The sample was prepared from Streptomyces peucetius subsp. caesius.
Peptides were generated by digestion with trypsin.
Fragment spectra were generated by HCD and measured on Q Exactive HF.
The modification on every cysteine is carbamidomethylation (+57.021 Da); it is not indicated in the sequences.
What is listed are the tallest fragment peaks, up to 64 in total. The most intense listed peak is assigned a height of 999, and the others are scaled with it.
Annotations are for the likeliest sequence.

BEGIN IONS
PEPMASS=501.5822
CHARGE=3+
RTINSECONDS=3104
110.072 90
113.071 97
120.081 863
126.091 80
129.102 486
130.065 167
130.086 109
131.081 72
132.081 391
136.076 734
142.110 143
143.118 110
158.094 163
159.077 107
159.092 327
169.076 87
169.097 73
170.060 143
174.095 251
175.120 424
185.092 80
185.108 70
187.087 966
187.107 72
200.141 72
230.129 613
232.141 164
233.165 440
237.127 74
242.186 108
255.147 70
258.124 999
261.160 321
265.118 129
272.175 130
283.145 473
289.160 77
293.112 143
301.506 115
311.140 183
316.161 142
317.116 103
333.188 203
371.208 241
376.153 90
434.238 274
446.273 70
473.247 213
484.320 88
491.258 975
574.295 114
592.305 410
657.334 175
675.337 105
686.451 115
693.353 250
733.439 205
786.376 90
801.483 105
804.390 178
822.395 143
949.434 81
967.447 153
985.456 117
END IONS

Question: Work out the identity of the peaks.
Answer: 175.120 -> y_1+ | 232.141 -> y_2+ | 333.188 -> y_3+ | 434.238 -> y_4+ | 491.258 -> y_5+ | 592.305 -> y_6+ | 693.353 -> y_7+ | 822.395 -> y_8+ | 985.456 -> y_9+ | 258.124 -> b_2+ | 371.208 -> b_3+ | 158.094 -> y_1-NH3+ | 316.161 -> y_3-NH3+ | 473.247 -> y_5-H2O+ | 237.127 -> y_5-H2O++ | 574.295 -> y_6-H2O+ | 675.337 -> y_7-H2O+ | 804.390 -> y_8-H2O+ | 967.447 -> y_9-H2O+ | 230.129 -> a_2+ | 131.081 -> internal TG-CO | 159.077 -> internal TG | 233.165 -> internal IF-CO | 261.160 -> internal IF | 265.118 -> internal YE-CO | 283.145 -> internal FY-CO | 293.112 -> internal YE | 311.140 -> internal FY | 120.081 -> imm. F | 136.076 -> imm. Y | 159.092 -> imm. W

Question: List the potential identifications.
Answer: AWIFYETTGTTGR
Chance of being right: 99%
Runners-up: none

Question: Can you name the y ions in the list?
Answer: y1, y2, y3, y4, y5, y6, y7, y8 and y9.

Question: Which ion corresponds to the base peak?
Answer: Peak at m/z 258.124, assigned b_2+: the first 2 residues (AW), charge 1+.

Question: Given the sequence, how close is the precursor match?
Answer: The error is +3.1 ppm relative to the theoretical m/z of 501.5807.